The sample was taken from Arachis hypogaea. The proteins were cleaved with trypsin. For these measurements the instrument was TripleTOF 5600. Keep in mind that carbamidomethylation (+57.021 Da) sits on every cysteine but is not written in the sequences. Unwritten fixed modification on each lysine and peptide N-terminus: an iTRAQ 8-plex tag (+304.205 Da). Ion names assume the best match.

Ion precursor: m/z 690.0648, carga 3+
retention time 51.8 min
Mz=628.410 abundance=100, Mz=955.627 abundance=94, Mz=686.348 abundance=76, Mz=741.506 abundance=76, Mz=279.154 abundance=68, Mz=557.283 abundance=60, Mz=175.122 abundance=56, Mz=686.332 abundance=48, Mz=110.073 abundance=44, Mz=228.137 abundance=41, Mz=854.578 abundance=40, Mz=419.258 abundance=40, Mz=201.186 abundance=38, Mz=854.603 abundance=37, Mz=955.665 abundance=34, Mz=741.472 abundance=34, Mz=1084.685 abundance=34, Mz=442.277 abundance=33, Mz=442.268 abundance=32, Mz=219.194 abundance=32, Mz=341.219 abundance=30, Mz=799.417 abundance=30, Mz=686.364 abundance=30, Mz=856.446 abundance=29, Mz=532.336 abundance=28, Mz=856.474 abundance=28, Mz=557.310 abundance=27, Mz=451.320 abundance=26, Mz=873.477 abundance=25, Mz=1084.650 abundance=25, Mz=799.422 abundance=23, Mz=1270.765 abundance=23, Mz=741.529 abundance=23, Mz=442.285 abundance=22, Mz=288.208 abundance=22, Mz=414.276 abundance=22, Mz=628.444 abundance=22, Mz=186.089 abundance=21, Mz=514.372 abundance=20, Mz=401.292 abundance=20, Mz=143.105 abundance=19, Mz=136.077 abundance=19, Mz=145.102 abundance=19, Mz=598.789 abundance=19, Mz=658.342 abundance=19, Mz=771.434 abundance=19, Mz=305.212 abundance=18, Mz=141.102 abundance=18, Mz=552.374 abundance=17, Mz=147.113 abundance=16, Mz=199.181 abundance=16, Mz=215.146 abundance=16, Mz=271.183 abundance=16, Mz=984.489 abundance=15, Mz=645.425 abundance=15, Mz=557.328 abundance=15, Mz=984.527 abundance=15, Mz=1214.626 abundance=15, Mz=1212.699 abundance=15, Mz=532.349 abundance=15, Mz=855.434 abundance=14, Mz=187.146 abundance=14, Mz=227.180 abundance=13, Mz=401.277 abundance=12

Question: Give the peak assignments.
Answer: {"immonium H": 110.073, "y1+": 175.122, "internal-GQ": 186.089, "internal-LN": 228.137, "b2++": 279.154, "y2+": 288.208, "tag ion": 305.212, "internal-LLN": 341.219, "y3+": 401.292, "a1+": 414.276, "b1+": 442.268, "y4+": 514.372, "b7++": 557.283, "b2+": 557.310, "b8-H2O++": 598.789, "y5+": 628.410, "a3+": 658.342, "b3+": 686.348, "y6+": 741.506, "a4+": 771.434, "b4+": 799.422, "y7+": 854.578, "b5+": 856.446, "y8+": 955.627, "b6+": 984.489, "y9+": 1084.685}

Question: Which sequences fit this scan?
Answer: HDELGQETLLNLLLR
P(correct): 0.99
Could also be: nothing close

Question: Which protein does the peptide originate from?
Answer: PCI domain-containing protein (Ahy_A07g034732, A0A445CCK0), residues 195 to 209 (other genes whose proteins hold it: 1).